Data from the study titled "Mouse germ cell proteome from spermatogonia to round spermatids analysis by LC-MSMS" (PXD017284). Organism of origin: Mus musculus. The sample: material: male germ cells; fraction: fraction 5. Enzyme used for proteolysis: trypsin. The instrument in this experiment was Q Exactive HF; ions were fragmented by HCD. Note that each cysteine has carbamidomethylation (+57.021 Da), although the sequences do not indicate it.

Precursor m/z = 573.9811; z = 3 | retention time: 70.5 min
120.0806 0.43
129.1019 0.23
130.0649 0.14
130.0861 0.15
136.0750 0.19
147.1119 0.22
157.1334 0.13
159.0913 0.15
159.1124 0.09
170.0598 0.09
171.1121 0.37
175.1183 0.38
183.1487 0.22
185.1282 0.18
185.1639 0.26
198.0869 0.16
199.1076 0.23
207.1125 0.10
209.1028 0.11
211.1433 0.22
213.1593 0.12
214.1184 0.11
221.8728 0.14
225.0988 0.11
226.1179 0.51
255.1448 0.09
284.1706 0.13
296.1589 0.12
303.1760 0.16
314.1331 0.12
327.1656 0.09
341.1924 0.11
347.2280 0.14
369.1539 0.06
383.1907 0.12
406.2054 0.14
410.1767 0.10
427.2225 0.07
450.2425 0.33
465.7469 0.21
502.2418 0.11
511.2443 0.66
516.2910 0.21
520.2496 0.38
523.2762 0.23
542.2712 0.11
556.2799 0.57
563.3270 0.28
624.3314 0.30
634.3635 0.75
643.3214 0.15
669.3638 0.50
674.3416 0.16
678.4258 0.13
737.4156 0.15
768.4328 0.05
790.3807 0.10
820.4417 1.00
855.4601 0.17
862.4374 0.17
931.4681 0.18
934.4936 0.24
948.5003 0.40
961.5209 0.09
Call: LPIGDQLQSVLGSAGHK
Certainty: confident, 99%
Modifications: none
Formula: C75H126N22O24
Monoisotopic mass: 1718.9315 Da
Error: -5.8 ppm
Intensity explained: 29%
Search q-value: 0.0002
Neutral mass: 1718.921 Da
Ions assigned:
ion	m/z
y(1)	147.1119
y(2)	284.1706
y(3)	341.1924
y(6)	556.2799
y(7)	669.3638
y(8)	768.4328
y(9)	855.4601
b(2)	211.1433
b(6)	624.3314
b(7)	737.4156
y(1)-H2O	129.1019
y(1)-NH3	130.0861
b(9)-H2O	934.4936
a(2)	183.1487
int PIGD	383.1907
int PIGDQ	511.2443